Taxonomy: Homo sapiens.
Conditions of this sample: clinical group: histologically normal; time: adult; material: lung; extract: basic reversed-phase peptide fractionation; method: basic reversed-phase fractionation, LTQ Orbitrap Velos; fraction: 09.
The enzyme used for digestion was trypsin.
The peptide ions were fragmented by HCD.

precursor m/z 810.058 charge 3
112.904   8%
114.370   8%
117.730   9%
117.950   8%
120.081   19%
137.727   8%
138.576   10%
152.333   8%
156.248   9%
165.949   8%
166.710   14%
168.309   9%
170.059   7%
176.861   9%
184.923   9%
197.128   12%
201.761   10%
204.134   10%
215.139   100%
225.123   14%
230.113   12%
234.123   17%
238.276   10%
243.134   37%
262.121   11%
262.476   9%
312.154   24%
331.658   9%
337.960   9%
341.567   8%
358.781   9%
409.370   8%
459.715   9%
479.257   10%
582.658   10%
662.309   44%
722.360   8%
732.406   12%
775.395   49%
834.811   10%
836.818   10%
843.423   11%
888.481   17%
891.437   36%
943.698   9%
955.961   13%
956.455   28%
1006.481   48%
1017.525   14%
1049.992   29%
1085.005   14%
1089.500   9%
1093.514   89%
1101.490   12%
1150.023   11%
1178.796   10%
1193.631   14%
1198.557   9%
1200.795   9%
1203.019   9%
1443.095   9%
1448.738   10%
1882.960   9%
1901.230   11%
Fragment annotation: a2 at 215.14 | y19^2 at 1093.51 | y6 at 775.40 | y17^2 at 1006.48 | y5 at 662.31 | b2 at 243.13 | y15^2 at 891.44 | y18^2 at 1049.99 | y16^2 M+1 at 956.46 | b3-18 at 312.15 | y7 at 888.48 | y19-17^2 at 1085.01 | b2-18 at 225.12 | y8 at 1017.53 | y16^2 at 955.96 | y5^2 at 331.66
Candidate peptides:
* ELSSTEAQLHDAQ[+0.9840]ELLQEETR 0.50
* ELSSTEAQ[+0.9840]LHDAQELLQEETR 0.40
Same sequence; the site is what is uncertain.
Protein's organism: Homo sapiens